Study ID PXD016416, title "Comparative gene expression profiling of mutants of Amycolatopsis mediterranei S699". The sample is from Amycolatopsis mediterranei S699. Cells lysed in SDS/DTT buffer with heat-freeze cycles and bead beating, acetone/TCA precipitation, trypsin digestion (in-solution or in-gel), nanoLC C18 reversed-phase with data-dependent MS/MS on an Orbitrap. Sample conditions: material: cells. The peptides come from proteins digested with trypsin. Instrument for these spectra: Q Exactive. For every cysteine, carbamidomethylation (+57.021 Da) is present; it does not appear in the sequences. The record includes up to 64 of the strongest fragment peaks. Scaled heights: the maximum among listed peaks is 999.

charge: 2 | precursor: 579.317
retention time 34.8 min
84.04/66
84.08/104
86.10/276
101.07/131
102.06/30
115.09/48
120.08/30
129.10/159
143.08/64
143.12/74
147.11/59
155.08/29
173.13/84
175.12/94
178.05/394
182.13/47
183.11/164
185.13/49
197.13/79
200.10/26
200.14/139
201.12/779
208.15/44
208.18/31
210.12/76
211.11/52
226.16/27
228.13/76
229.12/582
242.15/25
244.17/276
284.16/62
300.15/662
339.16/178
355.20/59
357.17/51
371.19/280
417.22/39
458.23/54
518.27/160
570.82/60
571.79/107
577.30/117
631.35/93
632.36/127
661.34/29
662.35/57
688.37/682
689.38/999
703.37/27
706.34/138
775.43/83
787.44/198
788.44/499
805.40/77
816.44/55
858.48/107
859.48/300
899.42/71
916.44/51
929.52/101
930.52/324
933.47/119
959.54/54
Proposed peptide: DIAAVGITNQR - 99%
PTMs: none | Formula: C48H84N16O17 | Explained intensity: 45% | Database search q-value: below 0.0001 | Source protein: Glycerol kinase (glpK, A0A9R0U6E9) | Protein positions: 72-82 | Organism: Amycolatopsis mediterranei | Order taken from the database: D1-I2, N9-Q10
Fragment ions:
| m/z | ion |
|---|---|
| 175.12 | y1 |
| 417.22 | y3 |
| 518.27 | y4 |
| 631.35 | y5 |
| 688.37 | y6 |
| 787.44 | y7 |
| 858.48 | y8 |
| 929.52 | y9 |
| 229.12 | b2 |
| 300.15 | b3 |
| 371.19 | b4 |
| 211.11 | b2-H2O |
| 201.12 | a2 |
| 115.09 | internal-AA-CO |
| 143.08 | internal-AA |
| 185.13 | internal-IA |
| 228.13 | internal-AVG |
| 242.15 | internal-AAV |
| 84.04 | immonium Q-NH3 |
| 86.10 | immonium L/I |
| 101.07 | immonium Q |